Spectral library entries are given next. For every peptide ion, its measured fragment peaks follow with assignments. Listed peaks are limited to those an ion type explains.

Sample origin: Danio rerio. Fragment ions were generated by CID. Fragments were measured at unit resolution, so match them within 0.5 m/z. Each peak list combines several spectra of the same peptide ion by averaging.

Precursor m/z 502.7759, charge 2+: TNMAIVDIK
x=216.0 y=0.518 "b2";
x=260.0 y=0.351 "y2";
x=347.2 y=0.263 "b3";
x=375.2 y=0.327 "y3";
x=376.2 y=0.112 "y3 iso1";
x=418.2 y=0.191 "b4";
x=474.2 y=0.652 "y4";
x=475.2 y=0.211 "y4 iso1";
x=494.2 y=0.375 "precursor-H2O²⁺";
x=513.2 y=0.114 "b5-H2O";
x=514.2 y=0.230 "b5-NH3";
x=531.2 y=0.234 "b5";
x=587.4 y=0.831 "y5";
x=588.4 y=0.280 "y5 iso1";
x=630.4 y=0.157 "b6";
x=658.4 y=0.935 "y6";
x=659.4 y=0.358 "y6 iso1";
x=745.4 y=0.238 "b7";
x=789.4 y=1.000 "y7";
x=790.4 y=0.403 "y7 iso1"
Reliability: 0.99

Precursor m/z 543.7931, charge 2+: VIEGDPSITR
x=276.2 y=0.148 "y2";
x=342.2 y=0.075 "b3";
x=437.8 y=0.098 "y8²⁺";
x=494.4 y=0.110 "y9²⁺";
x=514.4 y=0.180 "b5";
x=534.8 y=0.142 "precursor-H2O²⁺";
x=573.4 y=0.621 "y5";
x=574.4 y=0.215 "y5 iso1";
x=688.4 y=0.107 "y6";
x=745.4 y=0.524 "y7";
x=746.4 y=0.194 "y7 iso1";
x=874.4 y=1.000 "y8";
x=875.4 y=0.489 "y8 iso1"
Reliability: 0.99

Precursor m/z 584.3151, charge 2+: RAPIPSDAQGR
x=410.4 y=0.095 "a4";
x=422.4 y=0.042 "y8²⁺";
x=431.4 y=1.000 "y4";
x=432.4 y=0.251 "y4 iso1";
x=438.4 y=0.120 "b4";
x=439.4 y=0.046 "b4 iso1";
x=529.4 y=0.057 "y5-NH3";
x=575.4 y=0.167 "precursor-H2O²⁺";
x=720.4 y=0.150 "b7-NH3";
x=721.4 y=0.048 "b7-NH3 iso1";
x=730.4 y=0.131 "y7";
x=737.4 y=0.872 "b7";
x=738.4 y=0.338 "b7 iso1";
x=808.6 y=0.041 "b8";
x=940.6 y=0.181 "y9";
x=941.6 y=0.088 "y9 iso1";
x=1011.6 y=0.120 "y10"
Reliability: 0.99

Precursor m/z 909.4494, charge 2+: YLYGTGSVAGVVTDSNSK
x=348.2 y=0.139 "y3";
x=435.2 y=0.162 "y4";
x=550.2 y=0.177 "y5";
x=651.4 y=0.364 "y6";
x=733.4 y=0.128 "y7-NH3";
x=750.4 y=0.910 "y7";
x=751.4 y=0.367 "y7 iso1";
x=771.6 y=0.172 "y16²⁺";
x=823.6 y=0.223 "b8-H2O";
x=824.6 y=0.146 "b8-H2O iso1";
x=849.6 y=0.207 "y8";
x=900.4 y=0.342 "precursor-H2O²⁺";
x=977.6 y=1.000 "y10";
x=978.6 y=0.488 "y10 iso1";
x=1050.6 y=0.264 "b11-H2O";
x=1163.8 y=0.145 "y12";
x=1220.6 y=0.140 "y13";
x=1378.8 y=0.166 "y15";
x=1379.8 y=0.157 "y15 iso1"
Reliability: 0.99

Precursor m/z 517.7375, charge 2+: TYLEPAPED
x=265.0 y=0.057 "b2";
x=360.0 y=0.321 "y3";
x=361.0 y=0.090 "y3 iso1";
x=378.2 y=0.089 "b3";
x=479.2 y=0.039 "a4";
x=489.2 y=0.050 "b4-H2O";
x=507.2 y=1.000 "b4";
x=508.2 y=0.387 "b4 iso1";
x=528.2 y=0.985 "y5";
x=529.2 y=0.291 "y5 iso1";
x=657.2 y=0.107 "y6";
x=658.2 y=0.051 "y6 iso1";
x=675.4 y=0.363 "b6";
x=676.4 y=0.144 "b6 iso1";
x=901.4 y=0.123 "b8";
x=902.4 y=0.075 "b8 iso1"
Reliability: 0.99

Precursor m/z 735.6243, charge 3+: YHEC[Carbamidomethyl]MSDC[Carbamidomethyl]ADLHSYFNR
x=430.0 y=0.376 "b3";
x=436.0 y=0.307 "y3";
x=599.2 y=0.245 "y4";
x=641.6 y=0.579 "y10²⁺";
x=677.8 y=0.246 "b16³⁺";
x=681.4 y=0.445 "y16³⁺";
x=686.2 y=0.693 "y5";
x=687.2 y=0.334 "y5 iso1";
x=699.0 y=0.245 "y11²⁺";
x=721.0 y=0.208 "b5";
x=729.8 y=0.713 "precursor-H2O³⁺";
x=760.6 y=0.238 "b12²⁺";
x=808.2 y=0.261 "b6 or y13²⁺";
x=823.4 y=0.363 "y6";
x=888.8 y=0.492 "y14²⁺";
x=923.0 y=0.306 "b7";
x=936.2 y=0.245 "y7";
x=952.6 y=1.000 "y15²⁺";
x=1269.2 y=0.266 "b10";
x=1270.2 y=0.255 "b10 iso1"
Reliability: 0.99